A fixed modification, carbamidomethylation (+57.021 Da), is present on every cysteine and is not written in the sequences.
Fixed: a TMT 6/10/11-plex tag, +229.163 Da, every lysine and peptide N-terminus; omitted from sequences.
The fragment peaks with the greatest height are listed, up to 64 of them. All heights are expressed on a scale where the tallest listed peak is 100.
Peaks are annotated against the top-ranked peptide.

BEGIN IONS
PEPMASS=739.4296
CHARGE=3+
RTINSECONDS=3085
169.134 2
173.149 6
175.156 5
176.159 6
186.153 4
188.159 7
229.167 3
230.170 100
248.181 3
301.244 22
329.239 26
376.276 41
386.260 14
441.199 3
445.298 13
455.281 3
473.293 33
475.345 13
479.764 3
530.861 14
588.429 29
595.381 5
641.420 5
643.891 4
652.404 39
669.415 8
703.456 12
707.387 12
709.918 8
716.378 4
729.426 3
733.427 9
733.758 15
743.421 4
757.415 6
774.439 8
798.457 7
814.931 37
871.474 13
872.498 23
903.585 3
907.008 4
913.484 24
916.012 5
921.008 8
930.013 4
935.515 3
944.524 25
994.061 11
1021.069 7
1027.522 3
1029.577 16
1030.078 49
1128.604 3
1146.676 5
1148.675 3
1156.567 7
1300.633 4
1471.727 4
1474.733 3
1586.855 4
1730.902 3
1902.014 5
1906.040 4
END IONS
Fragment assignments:
mz,ion
230.170,cleaved tag
301.244,a1
329.239,b1
376.276,y1
386.260,b2
441.199,internal PVED
445.298,a3
455.281,b3-H2O
473.293,b3
475.345,y2
530.861,y5 2+
588.429,y3
595.381,y6 2+
641.420,a5
643.891,y7-NH3 2+
652.404,y7 2+
669.415,b5
703.456,y4
709.918,y8 2+
716.378,internal DNEK
733.427,precursor-H2O 3+
733.758,precursor-NH3 3+
757.415,b10 2+
774.439,y9 2+
798.457,b6
814.931,b11 2+
871.474,b12 2+
872.498,y11 2+
907.008,y12-H2O 2+
913.484,b7
916.012,y12 2+
921.008,b13 2+
935.515,y13-H2O 2+
944.524,y13 2+
1027.522,b8
1156.567,b9
Best candidate: VGSPVEDNEKDLVK (0.99)
Modifications: only the fixed ones; Formula: C89[13C]12H169N20[15N]3O31; Cleavages seen: 12 of 13; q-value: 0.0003; Cleavage: one end was not made by the enzyme; Order not shown by the fragments: P4-V5

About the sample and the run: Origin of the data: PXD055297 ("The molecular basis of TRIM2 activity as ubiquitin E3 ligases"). Species in the dataset: Homo sapiens and Mus musculus. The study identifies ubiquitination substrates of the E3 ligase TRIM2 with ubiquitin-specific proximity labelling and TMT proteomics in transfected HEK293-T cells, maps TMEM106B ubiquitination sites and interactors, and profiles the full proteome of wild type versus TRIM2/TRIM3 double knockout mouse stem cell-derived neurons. Conditions of this sample: method: TMT isobaric labelling, high pH reversed-phase fractionation, nanoLC-MS/MS DDA; fraction: fraction 11. For digestion, trypsin was used. Fragmentation | HCD.